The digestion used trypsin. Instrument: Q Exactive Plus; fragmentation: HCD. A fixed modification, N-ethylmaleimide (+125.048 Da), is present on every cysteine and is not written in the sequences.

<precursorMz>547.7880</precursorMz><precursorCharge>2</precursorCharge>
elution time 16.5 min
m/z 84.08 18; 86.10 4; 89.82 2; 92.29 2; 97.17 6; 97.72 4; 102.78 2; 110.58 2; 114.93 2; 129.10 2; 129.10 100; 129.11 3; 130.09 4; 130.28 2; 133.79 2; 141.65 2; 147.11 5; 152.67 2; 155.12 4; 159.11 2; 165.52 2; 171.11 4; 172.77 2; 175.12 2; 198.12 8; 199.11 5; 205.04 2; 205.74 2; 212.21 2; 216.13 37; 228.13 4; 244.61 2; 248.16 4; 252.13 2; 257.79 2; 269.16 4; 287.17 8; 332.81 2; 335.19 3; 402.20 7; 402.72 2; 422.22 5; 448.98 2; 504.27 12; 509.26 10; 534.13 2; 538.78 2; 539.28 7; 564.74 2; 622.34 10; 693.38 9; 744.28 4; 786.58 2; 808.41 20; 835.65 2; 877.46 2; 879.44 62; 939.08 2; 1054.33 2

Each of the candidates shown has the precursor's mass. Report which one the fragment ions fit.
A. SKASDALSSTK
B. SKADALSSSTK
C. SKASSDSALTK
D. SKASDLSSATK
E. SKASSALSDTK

Candidate B. Number of matched b and y ions: 9 for A, 13 for B, 7 for C, 7 for D and 7 for E.

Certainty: 0.99
Identified fragments: 84.08 [imm. K-NH3], 86.10 [imm. L/I], 129.10 [y(1)-H2O], 130.09 [y(1)-NH3], 147.11 [y(1)], 198.12 [b(2)-H2O], 199.11 [b(2)-NH3], 216.13 [b(2)], 248.16 [y(2)], 269.16 [b(3)-H2O], 287.17 [b(3)], 335.19 [y(3)], 402.20 [b(4)], 422.22 [y(4)], 504.27 [y(10)(2+)], 509.26 [y(5)], 538.78 [precursor-H2O(2+)], 622.34 [y(6)], 693.38 [y(7)], 808.41 [y(8)], 879.44 [y(9)]